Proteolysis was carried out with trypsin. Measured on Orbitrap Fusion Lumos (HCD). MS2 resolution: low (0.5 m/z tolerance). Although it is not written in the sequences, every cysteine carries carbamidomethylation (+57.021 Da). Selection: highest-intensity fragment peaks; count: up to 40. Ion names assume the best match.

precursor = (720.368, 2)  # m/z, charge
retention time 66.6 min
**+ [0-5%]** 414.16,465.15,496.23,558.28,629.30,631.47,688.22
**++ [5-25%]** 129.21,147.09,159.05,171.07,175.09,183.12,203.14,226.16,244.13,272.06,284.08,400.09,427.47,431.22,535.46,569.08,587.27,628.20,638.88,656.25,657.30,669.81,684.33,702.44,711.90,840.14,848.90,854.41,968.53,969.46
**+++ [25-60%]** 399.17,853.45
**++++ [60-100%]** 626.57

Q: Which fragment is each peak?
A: {"y1": 175.09, "y2": 272.06, "y5": 628.20, "y7": 853.45, "y7^2+": 427.47, "y8": 968.53, "y10^2+": 626.57, "y11^2+": 669.81, "b5": 587.27, "b6": 684.33, "b2-H2O": 171.07, "a6": 656.25, "W immonium": 159.05, "y7 isotope": 854.41}

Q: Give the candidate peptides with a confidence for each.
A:
  TSPWDPKENLPR | 99%